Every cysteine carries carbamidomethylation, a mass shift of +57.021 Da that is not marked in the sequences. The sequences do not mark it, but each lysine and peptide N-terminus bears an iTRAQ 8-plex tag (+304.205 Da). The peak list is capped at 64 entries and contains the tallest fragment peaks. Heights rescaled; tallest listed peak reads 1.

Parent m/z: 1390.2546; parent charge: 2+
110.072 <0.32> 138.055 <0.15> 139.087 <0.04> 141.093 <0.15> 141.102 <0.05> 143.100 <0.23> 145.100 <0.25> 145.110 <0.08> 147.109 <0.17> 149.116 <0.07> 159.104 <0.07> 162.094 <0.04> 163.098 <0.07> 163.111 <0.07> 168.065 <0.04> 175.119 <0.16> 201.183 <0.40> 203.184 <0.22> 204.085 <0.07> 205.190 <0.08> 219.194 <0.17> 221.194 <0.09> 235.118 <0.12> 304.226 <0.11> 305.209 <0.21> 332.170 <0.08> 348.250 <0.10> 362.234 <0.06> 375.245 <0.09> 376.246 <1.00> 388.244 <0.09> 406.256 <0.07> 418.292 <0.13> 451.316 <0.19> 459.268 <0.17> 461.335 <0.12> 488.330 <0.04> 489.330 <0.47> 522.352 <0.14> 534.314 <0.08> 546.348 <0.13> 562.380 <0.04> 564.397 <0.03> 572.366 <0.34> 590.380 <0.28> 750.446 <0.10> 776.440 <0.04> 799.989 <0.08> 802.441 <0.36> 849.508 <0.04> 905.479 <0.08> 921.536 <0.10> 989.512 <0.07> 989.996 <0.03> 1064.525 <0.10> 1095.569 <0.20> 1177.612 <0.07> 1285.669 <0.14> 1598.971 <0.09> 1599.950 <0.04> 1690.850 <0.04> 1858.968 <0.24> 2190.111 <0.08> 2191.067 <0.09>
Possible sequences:
#1 AITPPHPASQANIIFDITEGNLR | 90%
Chemical formula: C117[13C]7H199N34[15N]O37
Precursor mass error: -0.9 ppm
Intensity explained: 52%
Cleavages seen: 10 of 22
Organism: Homo sapiens
Peaks accounted for: 110.072 [Imm-H], 175.119 [y1], 235.118 [int. PH], 305.209 [intact tag], 332.170 [int. PPH], 348.250 [a1], 376.246 [b1], 459.268 [y4], 461.335 [a2], 489.330 [b2], 562.380 [a3], 572.366 [b3-H2O], 590.380 [b3], 802.441 [y7], 921.536 [b6], 989.512 [y18-H2O 2+], 989.996 [y18-NH3 2+], 1064.525 [y9], 1095.569 [y20 2+], 1177.612 [y10], 1690.850 [y15], 1858.968 [y17], 2190.111 [y20]

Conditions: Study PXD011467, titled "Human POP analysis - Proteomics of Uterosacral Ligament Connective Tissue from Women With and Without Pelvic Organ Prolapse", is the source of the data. The sample was obtained from Homo sapiens. Tissue ground in liquid nitrogen, extracted in SDS/DTT/Tris buffer at 95 °C with sonication, tryptic digestion, iTRAQ labelling, LC-MS/MS on a Q Exactive. Conditions of this sample: material: uterosacral ligament connective tissue. Proteins were digested with trypsin. The mass spectrometer used for acquisition was Q Exactive.